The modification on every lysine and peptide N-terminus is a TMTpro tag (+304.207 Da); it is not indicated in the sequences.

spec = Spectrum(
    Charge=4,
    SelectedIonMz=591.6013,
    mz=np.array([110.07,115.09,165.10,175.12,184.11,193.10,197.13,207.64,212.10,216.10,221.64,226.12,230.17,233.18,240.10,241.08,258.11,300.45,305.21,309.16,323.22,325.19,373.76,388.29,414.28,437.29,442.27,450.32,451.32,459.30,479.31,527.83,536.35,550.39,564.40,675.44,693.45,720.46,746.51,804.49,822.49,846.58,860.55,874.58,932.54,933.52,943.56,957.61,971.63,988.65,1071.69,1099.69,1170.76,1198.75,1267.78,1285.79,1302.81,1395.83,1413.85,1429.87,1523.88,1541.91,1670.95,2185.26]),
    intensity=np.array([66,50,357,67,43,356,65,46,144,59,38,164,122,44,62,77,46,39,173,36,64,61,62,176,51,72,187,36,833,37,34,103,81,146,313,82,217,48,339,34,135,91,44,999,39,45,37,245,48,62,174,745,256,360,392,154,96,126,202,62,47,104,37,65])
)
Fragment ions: 110.07 -> imm(H), 216.10 -> int SQ, 221.64 -> b1^2+, 226.12 -> int PQ, 240.10 -> int QE-H2O, 258.11 -> int QE, 305.21 -> intact tag, 325.19 -> int PQV, 414.28 -> a1, 442.27 -> b1, 451.32 -> y1, 564.40 -> y2, 675.44 -> y3-H2O, 693.45 -> y3, 804.49 -> y4-H2O, 822.49 -> y4, 846.58 -> a2, 874.58 -> b2, 932.54 -> y5-H2O, 933.52 -> y5-NH3, 971.63 -> b3, 1071.69 -> a4, 1099.69 -> b4, 1170.76 -> a5, 1198.75 -> b5, 1267.78 -> b6-H2O, 1285.79 -> b6, 1395.83 -> b7-H2O, 1413.85 -> b7, 1541.91 -> b8, 1670.95 -> b9
ID: HKPQVSQQEELK 0.99
PTMs: only the fixed ones | Formula: C86[13C]21H178N22[15N]6O30 | Cleavages seen: 11 of 11 | Observed mass: 2362.376 Da | Order not shown by the fragments: none

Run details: The sample was taken from Homo sapiens. Experimental condition: material: left ventricular myocardium. The digesting enzyme was trypsin. Note that the instrument was Q Exactive HF-X. Multiply charged fragments may be listed at their singly charged m/z, since the data were charge-deconvoluted.